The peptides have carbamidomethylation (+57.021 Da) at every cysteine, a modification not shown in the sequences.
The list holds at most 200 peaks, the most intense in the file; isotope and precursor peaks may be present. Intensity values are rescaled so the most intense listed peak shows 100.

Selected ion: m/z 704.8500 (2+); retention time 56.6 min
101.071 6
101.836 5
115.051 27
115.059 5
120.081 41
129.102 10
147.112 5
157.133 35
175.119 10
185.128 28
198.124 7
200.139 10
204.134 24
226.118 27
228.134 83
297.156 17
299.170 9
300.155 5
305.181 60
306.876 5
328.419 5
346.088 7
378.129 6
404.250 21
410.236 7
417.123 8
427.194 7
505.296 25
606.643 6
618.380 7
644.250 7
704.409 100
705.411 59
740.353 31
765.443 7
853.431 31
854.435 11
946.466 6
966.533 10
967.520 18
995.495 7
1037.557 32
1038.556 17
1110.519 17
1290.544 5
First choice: (carb)-ALADDDFLTVTGK
Probability: 99%
Chemical formula: C61H97N15O23
Precursor mass error: -1.9 ppm
Cleavages seen: 11 of 12
Protein: DNA replication licensing factor MCM4 (MCM4, P33991)
Organism: Homo sapiens
Residues whose order the peaks leave open: none
Labelled peaks: 115.05 -> b1, 120.08 -> F immonium, 129.10 -> y1-H2O, 147.11 -> y1, 157.13 -> internal LA-CO, 185.13 -> internal LA, 200.14 -> a2, 204.13 -> y2, 228.13 -> b2, 299.17 -> b3, 300.16 -> internal LAD, 305.18 -> y3, 346.09 -> internal DDD, 378.13 -> internal DDF, 404.25 -> y4, 417.12 -> internal ADDD, 505.30 -> y5, 618.38 -> y6, 644.25 -> b6, 765.44 -> y7, 995.50 -> y9, 1110.52 -> y10

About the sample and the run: The specimen is from Homo sapiens. Sample details: material: lung tissue; clinical group: lung squamous cell carcinoma tumor; method: label-free LC-MS/MS, Q Exactive, basic reversed-phase fractionation; fraction: bRPLC fraction 08. Proteolysis was carried out with trypsin. MS2 fragmentation method: HCD.